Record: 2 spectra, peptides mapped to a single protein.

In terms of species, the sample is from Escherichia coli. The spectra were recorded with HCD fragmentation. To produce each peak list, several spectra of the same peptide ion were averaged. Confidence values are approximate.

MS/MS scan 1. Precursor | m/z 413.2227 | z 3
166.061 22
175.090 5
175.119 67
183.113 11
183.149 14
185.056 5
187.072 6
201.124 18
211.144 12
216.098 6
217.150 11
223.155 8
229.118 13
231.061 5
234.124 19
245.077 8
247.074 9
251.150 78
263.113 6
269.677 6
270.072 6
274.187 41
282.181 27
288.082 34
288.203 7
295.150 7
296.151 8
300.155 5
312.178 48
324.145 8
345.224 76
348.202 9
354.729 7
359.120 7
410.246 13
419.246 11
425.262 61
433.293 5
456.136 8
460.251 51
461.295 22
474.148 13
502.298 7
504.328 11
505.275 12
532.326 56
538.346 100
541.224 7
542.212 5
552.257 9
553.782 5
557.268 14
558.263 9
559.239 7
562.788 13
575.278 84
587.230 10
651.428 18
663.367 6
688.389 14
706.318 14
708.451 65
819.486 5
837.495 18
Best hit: IDGDEGILLHR 99%
Assignments: 538.346 [y4], 175.119 [y1], 708.451 [y6], 425.262 [y3], 312.178 [y2], 288.082 [internal DGD], 651.428 [y5], 837.495 [y7], 201.124 [a2], 562.788 [y10++], 229.118 [b2], 410.246 [y7-H2O++], 505.275 [y9++], 419.246 [y7++], 587.230 [b6], 359.120 [internal GDEG], 354.729 [y6++], 295.150 [y2-NH3], 559.239 [a6], 269.677 [y4++], 300.155 [internal EGI], 819.486 [y7-H2O], 553.782 [y10-H2O++]

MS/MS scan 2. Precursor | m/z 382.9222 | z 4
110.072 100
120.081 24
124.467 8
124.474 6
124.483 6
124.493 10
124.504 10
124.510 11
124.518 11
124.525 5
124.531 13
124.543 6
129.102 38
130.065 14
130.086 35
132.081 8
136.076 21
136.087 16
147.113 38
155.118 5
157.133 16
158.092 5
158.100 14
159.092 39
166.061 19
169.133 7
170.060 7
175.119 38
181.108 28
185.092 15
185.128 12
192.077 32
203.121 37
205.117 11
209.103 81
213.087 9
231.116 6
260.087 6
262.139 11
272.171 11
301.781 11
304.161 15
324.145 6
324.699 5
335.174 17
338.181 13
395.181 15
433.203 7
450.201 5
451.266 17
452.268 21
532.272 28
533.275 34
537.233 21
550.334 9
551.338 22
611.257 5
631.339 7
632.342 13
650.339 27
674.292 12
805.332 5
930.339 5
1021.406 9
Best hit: IAHWSEMHSDGMK 99%
Assignments: 110.072 [immonium H], 159.092 [immonium W], 129.102 [y1-H2O], 147.113 [y1], 130.086 [y1-NH3], 537.233 [y5], 335.174 [y3], 157.133 [a2], 395.181 [internal AHW], 674.292 [y6], 185.128 [b2], 1021.406 [y9], 260.087 [internal SDG], 805.332 [y7], 450.201 [y4]

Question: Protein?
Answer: Citrate synthase (gltA, P0ABH7).

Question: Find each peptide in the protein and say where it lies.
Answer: IDGDEGILLHR (60-70), IAHWSEMHSDGMK (393-405).

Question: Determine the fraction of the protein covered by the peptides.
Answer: The protein has 427 residues and they cover 24 of them (6%).